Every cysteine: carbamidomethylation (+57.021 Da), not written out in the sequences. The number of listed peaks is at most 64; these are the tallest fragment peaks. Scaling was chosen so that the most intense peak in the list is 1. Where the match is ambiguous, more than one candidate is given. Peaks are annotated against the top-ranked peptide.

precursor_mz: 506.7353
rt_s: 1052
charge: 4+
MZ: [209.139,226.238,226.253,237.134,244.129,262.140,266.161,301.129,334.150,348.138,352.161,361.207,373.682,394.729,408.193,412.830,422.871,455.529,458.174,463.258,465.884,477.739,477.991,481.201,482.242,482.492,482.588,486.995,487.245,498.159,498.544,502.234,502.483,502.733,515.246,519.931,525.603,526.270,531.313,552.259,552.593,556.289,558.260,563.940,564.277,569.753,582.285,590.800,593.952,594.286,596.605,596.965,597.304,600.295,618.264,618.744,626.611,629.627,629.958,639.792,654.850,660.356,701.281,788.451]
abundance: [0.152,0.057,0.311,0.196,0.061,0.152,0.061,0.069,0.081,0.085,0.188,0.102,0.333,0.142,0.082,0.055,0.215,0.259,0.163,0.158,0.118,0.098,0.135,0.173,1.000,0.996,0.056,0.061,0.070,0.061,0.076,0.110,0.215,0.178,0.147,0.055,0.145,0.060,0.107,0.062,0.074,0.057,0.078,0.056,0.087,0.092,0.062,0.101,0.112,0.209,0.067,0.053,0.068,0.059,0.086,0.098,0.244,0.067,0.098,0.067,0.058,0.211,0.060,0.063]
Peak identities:
m/z 209.139: a2
m/z 237.134: b2
m/z 244.129: y2-H2O
m/z 262.140: y2
m/z 266.161: y5 2+
m/z 334.150: b3-H2O
m/z 352.161: b3
m/z 361.207: y3
m/z 373.682: b6 2+
m/z 394.729: y7 2+
m/z 408.193: b7-H3PO4 2+
m/z 412.830: b10 3+
m/z 455.529: b11 3+
m/z 463.258: y8 2+
m/z 481.201: b4
m/z 482.242: parent-H3PO4 4+
m/z 482.492: parent-H3PO4 4+ M+1
m/z 498.544: b12 3+
m/z 502.234: parent-H2O 4+
m/z 502.483: parent-NH3 4+
m/z 502.733: parent-NH3 4+ M+1
m/z 515.246: y13 3+
m/z 531.313: y5
m/z 556.289: y10 2+
m/z 558.260: y14 3+
m/z 569.753: b10-H3PO4 2+
m/z 590.800: y11-H3PO4 2+
m/z 596.605: y15 3+
m/z 618.264: b5
m/z 618.744: b10 2+
m/z 626.611: b16 3+
m/z 629.627: y16 3+
m/z 629.958: y16 3+ M+1
m/z 639.792: y11 2+
m/z 654.850: y12-H3PO4 2+
m/z 660.356: y6
m/z 788.451: y7
Proposed sequence: HVDEHKS[+79.9663]GEHKEGIVDK
Assignment confidence: 99%
Mods: phosphorylation on S7 | Theoretical neutral mass: 2022.9160 Da | Precursor mass error: -1.9 ppm | Matched intensity: 71% | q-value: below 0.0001 | Protein: Dehydrin HIRD11 (HIRD11, Q9SLJ2) | Species: Arabidopsis thaliana | Precursor neutral mass: 2022.912 Da | Order taken from the database: G8-E9, G13-I14

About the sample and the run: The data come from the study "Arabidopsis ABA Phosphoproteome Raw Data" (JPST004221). This one is from Arabidopsis thaliana. Enzyme: trypsin. Instrument used: Q Exactive. Fragmentation used: HCD.